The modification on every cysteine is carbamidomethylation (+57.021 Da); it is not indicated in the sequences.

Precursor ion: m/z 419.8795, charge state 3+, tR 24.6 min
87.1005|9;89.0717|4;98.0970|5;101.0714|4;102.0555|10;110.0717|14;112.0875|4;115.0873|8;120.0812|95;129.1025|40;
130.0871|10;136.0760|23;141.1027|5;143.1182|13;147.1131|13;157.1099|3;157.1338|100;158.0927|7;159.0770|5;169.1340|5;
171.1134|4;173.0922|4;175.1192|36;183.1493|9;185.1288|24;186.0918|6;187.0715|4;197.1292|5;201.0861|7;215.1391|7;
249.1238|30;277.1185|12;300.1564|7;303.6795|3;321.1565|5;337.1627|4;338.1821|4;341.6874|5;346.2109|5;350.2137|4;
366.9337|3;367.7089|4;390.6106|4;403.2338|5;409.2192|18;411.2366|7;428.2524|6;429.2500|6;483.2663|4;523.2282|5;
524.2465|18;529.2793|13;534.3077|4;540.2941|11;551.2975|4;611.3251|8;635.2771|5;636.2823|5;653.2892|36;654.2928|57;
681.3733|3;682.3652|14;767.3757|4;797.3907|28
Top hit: FEAIDAAGHAQK
Posterior probability: 0.99
Alternative assignments: none in contention
Calculated monoisotopic mass: 1256.6149 Da
Mass error: +1.4 ppm
Share of listed intensity explained: 38%
Backbone bonds with an ion: 8 of 11
Observed mass: 1256.617 Da
Residues the ladder does not order: F1-E2, A3-I4, A10-Q11
Peak annotations: 101.0714 = imm Q, 102.0555 = imm E, 110.0717 = imm H, 120.0812 = imm F, 129.1025 = y1-H2O, 130.0871 = y1-NH3, 147.1131 = y1, 249.1238 = a2, 277.1185 = b2, 300.1564 = int. AID, 337.1627 = int. HAQ, 341.6874 = y7^2, 346.2109 = y3, 483.2663 = y4, 540.2941 = y5, 611.3251 = y6, 682.3652 = y7, 797.3907 = y8

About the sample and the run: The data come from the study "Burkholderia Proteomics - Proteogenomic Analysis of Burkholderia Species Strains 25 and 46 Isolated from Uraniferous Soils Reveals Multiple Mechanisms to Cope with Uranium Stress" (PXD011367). The analysed material came from Burkholderia sp. H5.7(2011). Sample conditions: strain: SRS-46; genome: SAMN08567954; material: cells; treatment: untreated (no uranium); dose: 0 µM uranium; time: 1 day; medium: 4 M medium with 0.04% yeast extract. Peptides were produced with trypsin as the protease. Data acquired on Q Exactive.